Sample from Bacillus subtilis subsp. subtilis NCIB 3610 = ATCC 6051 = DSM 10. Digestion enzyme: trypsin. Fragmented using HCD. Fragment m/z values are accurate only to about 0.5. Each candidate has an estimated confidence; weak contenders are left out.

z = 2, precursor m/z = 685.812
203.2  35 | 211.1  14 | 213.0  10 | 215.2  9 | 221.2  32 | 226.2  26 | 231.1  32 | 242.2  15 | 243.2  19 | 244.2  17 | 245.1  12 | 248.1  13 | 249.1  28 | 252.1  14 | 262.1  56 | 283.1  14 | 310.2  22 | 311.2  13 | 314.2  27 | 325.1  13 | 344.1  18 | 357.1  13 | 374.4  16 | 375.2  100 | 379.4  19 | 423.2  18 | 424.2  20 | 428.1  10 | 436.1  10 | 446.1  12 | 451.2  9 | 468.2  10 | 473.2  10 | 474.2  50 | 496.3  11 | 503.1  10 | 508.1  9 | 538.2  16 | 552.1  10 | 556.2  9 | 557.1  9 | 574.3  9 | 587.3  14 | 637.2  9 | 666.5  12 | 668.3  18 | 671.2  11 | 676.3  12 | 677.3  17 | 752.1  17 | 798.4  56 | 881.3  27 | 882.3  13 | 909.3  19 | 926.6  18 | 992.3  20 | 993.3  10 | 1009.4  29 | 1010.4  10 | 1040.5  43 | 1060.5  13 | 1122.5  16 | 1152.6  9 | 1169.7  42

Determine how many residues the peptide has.
It contains 11 residues.

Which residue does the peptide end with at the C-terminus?
The residue is lysine (K).

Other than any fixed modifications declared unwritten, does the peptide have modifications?
No modifications to list.

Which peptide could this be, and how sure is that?
FTIQEDEEMTK [secure, 99%]

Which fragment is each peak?
  221.2 a2+
  231.1 b2-H2O+ or y2-NH3+
  248.1 y2+
  249.1 b2+
  344.1 b3-H2O+
  473.2 b4-NH3+
  508.1 y4+
  637.2 y5+
  881.3 y7+
  882.3 y7+ M+1
  992.3 b8+
  993.3 b8+ M+1
  1009.4 y8+
  1010.4 y8+ M+1
  1122.5 y9+

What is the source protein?
Serine/threonine-protein kinase PrkC (prkC, O34507), residues 281 to 291.

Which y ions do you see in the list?
y2, y4, y5, y7, y8 and y9.

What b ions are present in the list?
b2 and b8.